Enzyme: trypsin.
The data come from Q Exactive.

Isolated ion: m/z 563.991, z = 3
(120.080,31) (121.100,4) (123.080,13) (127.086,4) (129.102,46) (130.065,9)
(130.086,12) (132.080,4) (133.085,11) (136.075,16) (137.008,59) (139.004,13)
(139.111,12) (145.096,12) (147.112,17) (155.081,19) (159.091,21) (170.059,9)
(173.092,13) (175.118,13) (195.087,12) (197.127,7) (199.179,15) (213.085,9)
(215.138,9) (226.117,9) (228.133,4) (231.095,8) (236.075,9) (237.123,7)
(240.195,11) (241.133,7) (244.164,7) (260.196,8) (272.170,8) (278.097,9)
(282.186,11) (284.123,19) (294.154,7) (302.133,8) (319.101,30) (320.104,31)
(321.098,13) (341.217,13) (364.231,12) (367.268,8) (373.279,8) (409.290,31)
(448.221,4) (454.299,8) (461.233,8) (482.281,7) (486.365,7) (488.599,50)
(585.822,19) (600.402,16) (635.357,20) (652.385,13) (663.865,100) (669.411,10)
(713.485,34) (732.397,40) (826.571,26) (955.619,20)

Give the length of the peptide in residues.
It contains 15 residues.

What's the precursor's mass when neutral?
Subtract 1.00728 from the m/z and multiply the result by 3: 1688.951 Da.

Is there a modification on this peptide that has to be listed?
No, there is none to report.

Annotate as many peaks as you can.
y(1)+	175.118
y(2)+	272.170
y(6)+	669.411
y(10)++	585.822
y(11)++	635.357
y(12)++	663.865
y(13)++	732.397
y(13)+++	488.599
b(3)+	364.231
y(4)-NH3+	482.281
y(6)-NH3+	652.385
a(2)+	199.179
internal HGV	294.154

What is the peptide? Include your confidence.
#1 LLHGVMEQLGIARPR (prob. 99%)